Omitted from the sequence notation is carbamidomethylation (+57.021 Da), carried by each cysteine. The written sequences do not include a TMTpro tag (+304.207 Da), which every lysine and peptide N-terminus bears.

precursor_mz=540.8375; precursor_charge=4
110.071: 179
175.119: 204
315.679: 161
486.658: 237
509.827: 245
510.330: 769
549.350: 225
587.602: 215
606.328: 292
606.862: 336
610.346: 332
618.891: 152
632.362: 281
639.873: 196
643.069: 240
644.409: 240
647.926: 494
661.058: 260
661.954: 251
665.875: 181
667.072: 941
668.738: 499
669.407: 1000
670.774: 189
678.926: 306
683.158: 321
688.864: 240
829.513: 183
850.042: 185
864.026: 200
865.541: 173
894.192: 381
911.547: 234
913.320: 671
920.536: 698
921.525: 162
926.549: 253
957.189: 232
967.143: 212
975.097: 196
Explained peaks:
175.12 → y1
510.33 → y6++
606.86 → b6++
864.03 → b8-NH3++
Best hit: KFAADAVKLER
Confidence in the match: very likely, 90%
Modified residues: only the fixed ones; Elemental formula: C80[13C]21H169N19[15N]6O25; Calculated mass: 2159.3248 Da; Protein: Transaldolase (TALDO1, P37837); Residues: 314-324; Organism: Homo sapiens; Observed mass: 2159.321 Da

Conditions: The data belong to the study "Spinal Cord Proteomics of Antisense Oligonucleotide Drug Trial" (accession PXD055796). The sample analysed here came from Homo sapiens. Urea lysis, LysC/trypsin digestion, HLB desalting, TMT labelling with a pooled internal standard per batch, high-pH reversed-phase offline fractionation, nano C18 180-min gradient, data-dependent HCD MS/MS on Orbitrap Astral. Sample details: run type: fraction series; material: spinal cord tissue; extract: high-pH reversed-phase peptide fraction; fraction: 25. Digestion was done with trypsin. Fragment spectra were generated by HCD and measured on Orbitrap Astral.